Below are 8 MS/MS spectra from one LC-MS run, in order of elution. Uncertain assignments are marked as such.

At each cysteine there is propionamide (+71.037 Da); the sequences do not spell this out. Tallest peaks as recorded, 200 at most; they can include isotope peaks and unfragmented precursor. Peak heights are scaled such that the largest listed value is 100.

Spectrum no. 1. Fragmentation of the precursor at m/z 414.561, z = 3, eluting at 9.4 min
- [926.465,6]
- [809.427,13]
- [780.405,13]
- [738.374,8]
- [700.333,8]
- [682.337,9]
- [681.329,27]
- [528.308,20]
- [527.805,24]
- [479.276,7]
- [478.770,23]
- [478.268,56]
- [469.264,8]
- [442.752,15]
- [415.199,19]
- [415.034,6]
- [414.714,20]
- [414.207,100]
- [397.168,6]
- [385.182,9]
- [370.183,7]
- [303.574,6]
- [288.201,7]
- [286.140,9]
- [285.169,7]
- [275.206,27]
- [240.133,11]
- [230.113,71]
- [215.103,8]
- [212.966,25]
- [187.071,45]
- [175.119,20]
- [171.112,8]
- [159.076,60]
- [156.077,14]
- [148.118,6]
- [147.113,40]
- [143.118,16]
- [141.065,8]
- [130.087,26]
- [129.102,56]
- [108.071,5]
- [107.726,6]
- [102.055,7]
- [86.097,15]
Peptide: no confident match
Precursor neutral mass: 1240.661 Da

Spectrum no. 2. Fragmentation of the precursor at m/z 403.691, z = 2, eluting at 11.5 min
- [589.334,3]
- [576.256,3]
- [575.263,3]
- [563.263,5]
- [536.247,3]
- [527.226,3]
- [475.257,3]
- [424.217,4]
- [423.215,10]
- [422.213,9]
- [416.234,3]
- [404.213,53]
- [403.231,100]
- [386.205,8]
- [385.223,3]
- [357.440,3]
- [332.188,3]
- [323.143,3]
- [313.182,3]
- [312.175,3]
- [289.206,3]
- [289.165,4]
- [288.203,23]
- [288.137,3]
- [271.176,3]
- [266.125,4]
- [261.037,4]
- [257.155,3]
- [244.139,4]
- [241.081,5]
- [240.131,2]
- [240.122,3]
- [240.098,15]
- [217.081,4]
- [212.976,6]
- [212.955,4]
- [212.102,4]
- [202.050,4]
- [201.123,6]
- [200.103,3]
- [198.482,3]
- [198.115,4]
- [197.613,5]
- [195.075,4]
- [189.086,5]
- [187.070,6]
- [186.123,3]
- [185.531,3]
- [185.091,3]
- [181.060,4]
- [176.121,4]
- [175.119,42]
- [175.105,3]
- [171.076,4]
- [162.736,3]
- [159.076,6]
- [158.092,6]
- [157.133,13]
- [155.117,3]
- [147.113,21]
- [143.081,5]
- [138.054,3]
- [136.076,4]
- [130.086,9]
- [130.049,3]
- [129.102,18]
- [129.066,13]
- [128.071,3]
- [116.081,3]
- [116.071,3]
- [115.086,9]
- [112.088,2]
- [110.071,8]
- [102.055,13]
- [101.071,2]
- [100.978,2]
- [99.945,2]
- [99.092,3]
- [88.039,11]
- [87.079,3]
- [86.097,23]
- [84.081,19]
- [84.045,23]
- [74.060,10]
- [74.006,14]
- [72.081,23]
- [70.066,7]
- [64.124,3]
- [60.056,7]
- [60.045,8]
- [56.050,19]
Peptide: unassigned
Precursor neutral mass: 805.367 Da

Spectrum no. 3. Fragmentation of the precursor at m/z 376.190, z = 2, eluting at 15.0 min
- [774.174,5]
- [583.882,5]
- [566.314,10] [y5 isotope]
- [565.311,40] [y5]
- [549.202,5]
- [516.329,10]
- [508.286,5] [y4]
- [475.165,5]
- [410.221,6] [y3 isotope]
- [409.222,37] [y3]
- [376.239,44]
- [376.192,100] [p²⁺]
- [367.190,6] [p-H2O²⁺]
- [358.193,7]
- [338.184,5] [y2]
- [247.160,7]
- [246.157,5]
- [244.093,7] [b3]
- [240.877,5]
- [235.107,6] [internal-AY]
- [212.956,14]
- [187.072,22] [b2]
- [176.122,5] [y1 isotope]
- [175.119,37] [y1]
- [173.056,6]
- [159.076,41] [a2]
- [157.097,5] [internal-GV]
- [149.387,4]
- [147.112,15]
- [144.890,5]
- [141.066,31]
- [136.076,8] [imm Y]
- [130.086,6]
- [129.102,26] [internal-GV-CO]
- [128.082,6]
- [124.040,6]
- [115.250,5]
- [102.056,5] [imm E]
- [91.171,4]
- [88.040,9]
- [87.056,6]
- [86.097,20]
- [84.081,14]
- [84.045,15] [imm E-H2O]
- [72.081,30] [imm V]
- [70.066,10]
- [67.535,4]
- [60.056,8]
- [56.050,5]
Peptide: GEGVAYR (leaning, 70%); or other (doubtful, 30%)
Precursor neutral mass: 750.365 Da

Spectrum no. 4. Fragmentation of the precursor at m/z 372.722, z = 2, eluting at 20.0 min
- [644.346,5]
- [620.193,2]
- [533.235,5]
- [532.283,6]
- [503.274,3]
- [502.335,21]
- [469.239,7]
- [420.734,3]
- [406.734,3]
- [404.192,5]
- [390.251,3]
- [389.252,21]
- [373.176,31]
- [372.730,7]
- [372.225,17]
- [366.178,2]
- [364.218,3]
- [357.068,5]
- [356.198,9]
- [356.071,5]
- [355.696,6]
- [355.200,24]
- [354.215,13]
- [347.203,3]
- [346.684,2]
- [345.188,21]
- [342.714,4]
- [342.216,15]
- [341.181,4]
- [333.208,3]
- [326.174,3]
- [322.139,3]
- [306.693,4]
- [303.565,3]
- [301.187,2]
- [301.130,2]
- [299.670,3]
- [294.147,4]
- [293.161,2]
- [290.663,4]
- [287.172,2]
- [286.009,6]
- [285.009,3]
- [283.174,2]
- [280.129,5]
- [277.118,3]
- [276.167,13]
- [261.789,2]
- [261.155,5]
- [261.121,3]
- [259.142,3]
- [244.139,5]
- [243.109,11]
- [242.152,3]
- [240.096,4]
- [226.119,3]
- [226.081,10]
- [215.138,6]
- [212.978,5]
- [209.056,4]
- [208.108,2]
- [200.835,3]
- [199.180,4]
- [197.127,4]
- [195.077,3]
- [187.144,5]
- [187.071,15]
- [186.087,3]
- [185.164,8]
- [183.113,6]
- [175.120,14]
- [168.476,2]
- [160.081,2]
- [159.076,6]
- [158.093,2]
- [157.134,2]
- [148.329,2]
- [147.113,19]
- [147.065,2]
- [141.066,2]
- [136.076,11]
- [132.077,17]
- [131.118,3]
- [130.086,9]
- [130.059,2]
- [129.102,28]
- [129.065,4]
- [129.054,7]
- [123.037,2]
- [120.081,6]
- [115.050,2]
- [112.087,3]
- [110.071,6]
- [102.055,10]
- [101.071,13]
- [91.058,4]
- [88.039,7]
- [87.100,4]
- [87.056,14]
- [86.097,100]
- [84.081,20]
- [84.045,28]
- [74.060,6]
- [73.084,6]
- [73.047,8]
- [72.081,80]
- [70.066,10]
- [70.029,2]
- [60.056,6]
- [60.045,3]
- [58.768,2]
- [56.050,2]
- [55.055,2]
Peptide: unassigned
Precursor neutral mass: 743.429 Da

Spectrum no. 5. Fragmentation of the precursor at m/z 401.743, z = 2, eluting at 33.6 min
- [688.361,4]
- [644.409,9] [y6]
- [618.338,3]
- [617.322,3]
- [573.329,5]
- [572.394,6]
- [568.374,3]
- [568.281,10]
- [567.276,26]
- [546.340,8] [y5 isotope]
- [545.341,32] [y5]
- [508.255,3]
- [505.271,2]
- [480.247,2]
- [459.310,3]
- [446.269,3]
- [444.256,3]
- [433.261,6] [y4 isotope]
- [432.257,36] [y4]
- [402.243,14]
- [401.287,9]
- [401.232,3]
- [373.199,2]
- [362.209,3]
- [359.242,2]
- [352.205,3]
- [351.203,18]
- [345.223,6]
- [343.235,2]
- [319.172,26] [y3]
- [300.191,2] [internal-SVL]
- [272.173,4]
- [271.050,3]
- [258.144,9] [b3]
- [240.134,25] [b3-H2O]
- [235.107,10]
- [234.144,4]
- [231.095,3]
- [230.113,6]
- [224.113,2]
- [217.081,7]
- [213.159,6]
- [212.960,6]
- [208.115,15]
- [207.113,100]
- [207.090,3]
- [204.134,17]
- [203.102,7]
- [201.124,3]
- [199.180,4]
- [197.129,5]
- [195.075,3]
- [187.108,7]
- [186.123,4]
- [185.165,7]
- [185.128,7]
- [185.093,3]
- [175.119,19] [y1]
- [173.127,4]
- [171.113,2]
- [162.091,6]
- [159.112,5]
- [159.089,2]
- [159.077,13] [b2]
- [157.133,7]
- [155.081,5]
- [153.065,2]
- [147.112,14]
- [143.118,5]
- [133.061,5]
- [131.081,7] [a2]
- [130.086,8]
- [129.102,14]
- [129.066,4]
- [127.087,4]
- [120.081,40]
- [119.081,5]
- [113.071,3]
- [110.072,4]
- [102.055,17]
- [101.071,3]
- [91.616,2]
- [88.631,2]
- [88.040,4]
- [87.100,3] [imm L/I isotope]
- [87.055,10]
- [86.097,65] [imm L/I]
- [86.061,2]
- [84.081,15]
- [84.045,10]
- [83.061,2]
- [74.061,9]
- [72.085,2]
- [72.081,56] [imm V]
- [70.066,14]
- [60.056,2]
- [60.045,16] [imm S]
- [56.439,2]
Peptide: ASVLLGSR (tentative, 55%); or other (tentative, 45%)
Precursor neutral mass: 801.471 Da

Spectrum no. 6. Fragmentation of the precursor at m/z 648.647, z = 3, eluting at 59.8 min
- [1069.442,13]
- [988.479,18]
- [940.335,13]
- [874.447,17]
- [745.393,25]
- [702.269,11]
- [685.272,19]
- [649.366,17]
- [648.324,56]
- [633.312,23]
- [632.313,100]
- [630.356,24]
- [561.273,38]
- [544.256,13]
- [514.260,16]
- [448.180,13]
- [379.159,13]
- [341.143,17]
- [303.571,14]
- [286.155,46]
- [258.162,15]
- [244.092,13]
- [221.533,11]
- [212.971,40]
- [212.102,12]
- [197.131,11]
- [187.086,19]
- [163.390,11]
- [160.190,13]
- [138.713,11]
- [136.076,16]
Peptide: unknown
Precursor neutral mass: 1942.919 Da

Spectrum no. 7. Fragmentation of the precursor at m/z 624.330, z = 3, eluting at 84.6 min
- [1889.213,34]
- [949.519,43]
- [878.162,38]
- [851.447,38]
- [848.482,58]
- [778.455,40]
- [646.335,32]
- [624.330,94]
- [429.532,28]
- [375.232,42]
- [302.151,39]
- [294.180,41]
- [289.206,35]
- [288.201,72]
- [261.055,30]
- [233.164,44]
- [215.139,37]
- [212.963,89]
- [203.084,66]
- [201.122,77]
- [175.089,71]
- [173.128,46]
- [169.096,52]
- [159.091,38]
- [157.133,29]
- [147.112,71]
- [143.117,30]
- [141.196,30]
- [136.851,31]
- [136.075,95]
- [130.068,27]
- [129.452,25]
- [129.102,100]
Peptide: no peptide assigned
Precursor neutral mass: 1869.968 Da

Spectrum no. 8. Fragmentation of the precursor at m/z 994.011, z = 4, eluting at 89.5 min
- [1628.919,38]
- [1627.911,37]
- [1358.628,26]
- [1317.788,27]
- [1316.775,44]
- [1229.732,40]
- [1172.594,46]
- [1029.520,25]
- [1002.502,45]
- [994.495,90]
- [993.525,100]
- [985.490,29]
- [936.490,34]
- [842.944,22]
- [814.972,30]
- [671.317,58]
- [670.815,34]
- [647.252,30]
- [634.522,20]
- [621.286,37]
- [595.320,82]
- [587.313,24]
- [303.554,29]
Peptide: unknown
Precursor neutral mass: 3972.015 Da

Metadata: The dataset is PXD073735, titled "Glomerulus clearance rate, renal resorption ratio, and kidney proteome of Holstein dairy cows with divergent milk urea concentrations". Species sampled: Bos taurus. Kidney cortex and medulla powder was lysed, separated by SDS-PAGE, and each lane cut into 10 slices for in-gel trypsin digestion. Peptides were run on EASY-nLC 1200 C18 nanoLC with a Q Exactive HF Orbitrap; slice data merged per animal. Experimental condition: strain: German Holstein; material: kidney cortex and medulla; medium: total mixed ration, 15% crude protein. Enzyme: trypsin. The measurements were made on Q Exactive HF.